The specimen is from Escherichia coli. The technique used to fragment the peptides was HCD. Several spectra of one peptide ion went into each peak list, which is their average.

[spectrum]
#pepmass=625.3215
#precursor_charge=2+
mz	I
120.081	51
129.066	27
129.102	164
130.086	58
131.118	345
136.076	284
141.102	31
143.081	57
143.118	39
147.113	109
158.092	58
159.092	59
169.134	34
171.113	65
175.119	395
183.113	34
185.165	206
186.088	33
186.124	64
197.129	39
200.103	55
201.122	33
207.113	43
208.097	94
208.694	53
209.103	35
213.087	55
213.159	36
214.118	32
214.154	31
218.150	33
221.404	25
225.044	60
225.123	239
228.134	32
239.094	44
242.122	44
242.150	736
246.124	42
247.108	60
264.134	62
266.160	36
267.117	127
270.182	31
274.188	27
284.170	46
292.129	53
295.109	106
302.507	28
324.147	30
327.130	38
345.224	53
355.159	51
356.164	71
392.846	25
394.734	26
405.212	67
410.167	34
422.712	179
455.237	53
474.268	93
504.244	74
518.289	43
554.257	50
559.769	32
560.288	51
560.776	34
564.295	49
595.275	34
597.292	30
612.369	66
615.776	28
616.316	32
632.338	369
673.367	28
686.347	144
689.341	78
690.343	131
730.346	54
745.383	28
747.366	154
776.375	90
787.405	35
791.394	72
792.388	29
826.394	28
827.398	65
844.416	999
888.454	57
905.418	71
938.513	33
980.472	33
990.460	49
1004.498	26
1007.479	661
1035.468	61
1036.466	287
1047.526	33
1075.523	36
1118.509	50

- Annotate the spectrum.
  * 175.119 = y1 +R
* 345.224 = y3 +VA
* 474.268 = y4 +E
* 686.347 = y6 +PD
* 295.109 = b2 +MY
* 564.295 = b4 +LR
* 776.375 = b6 +PD
* 905.418 = b7 +E
* 1075.523 = b9 +VA
* 158.092 = y1-NH3
* 938.513 = y8-NH3
* 267.117 = a2
* 1047.526 = a9
* 616.316 = prec-H2O²⁺
* 136.076 = imm Y

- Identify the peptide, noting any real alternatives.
  MYLRPDEVAR (prob. 99%)